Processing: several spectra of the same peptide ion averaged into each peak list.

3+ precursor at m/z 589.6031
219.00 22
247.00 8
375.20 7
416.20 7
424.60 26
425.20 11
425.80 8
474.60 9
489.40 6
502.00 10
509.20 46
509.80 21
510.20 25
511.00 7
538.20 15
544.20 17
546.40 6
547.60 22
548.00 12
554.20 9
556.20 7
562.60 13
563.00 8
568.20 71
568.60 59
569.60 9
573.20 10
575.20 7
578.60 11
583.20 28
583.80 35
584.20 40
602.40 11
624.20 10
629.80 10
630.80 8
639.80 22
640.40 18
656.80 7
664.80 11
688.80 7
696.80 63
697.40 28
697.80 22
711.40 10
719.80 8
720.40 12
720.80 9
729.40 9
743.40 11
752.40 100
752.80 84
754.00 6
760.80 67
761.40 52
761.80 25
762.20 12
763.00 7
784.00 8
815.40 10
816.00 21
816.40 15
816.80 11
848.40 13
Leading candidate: M[+15.9949]VQNLM[+15.9949]AVHSDYGNR
Confidence: 0.99
Other possibilities: nothing close
Calculated monoisotopic mass: 1765.7876 Da | Explained intensity: 27% | Protein match: Catalase (cat, Q9PT92) | Residues: 478-492 | Organism: Danio rerio | Order taken from the database: M1-V2, A7-V8, H9-S10, Y12-R15
Peak identities:
b2	247.00
b3	375.20
y7(2+)	424.60
b4	489.40
y4	509.20
y9(2+)	509.80
y10(2+)	583.20
b5	602.40
y5	624.20
b11(2+)	629.80
y11(2+)	639.80
y12(2+)	696.80
y6 or b12(2+)	711.40
y13(2+)	760.80
y7	848.40

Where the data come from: The specimen is from Danio rerio. The method of fragmentation was CID. Expect fragment mass errors of up to 0.5 m/z.